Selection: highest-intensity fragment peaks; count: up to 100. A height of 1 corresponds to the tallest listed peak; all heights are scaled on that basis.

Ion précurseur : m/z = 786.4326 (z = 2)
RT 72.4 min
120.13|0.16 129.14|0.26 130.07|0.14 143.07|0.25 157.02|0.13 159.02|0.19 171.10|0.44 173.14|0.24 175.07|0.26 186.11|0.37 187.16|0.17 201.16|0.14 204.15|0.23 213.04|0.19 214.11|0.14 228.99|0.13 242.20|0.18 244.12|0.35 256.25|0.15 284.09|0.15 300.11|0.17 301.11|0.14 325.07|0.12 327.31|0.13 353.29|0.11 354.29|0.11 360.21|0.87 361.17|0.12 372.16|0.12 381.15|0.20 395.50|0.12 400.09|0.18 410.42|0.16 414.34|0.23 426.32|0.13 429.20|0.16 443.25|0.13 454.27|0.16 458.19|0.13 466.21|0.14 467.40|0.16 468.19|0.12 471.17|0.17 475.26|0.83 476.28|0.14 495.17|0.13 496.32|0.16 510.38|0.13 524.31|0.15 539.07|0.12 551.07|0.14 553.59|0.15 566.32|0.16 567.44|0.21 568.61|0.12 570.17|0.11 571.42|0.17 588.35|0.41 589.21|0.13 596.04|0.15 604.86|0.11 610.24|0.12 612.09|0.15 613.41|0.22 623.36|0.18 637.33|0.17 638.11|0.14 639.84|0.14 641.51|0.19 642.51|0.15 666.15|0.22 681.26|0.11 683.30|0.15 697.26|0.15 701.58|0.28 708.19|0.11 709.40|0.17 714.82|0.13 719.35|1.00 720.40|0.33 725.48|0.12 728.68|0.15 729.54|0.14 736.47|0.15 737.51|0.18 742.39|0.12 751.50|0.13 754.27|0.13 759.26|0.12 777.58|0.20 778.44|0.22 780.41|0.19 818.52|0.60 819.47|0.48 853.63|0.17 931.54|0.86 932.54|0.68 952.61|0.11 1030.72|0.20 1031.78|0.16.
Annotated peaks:
ion	m/z
y1 +R	175.07
y3 +GK	360.21
y4 +N[Deamidated]	475.26
y5 +L	588.35
y6 +M	719.35
y7 +V	818.52
y8 +L	931.54
y9 +V	1030.72
b2 +GL	171.10
b3 +A	242.20
b5 +GD	414.34
y4-NH3	458.19
b6-H2O	524.31
b7-H2O	623.36
a2	143.07
parent-H2O++	777.58
y3 isotope	361.17
y4 isotope	476.28
y5 isotope	589.21
y6 isotope	720.40
y9 isotope	1031.78
Sequence: GLAGDQVLVMLN[Deamidated]GKR, 95%
Modified residues: deamidation on N12 | Molecular formula: C67H118N20O21S | Calculated monoisotopic mass: 1570.8501 Da | Precursor mass error: +0.3 ppm | Backbone bonds with an ion: 11 of 14 | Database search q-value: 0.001 | Precursor neutral mass: 1570.851 Da

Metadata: Species listed for the study: Rhizobium sp. Leaf68 and Sphingomonas sp. Leaf257. Digested with trypsin. The instrument in this experiment was Orbitrap Fusion; ions were fragmented by HCD. Low-resolution MS/MS; allow 0.5 m/z on fragment masses.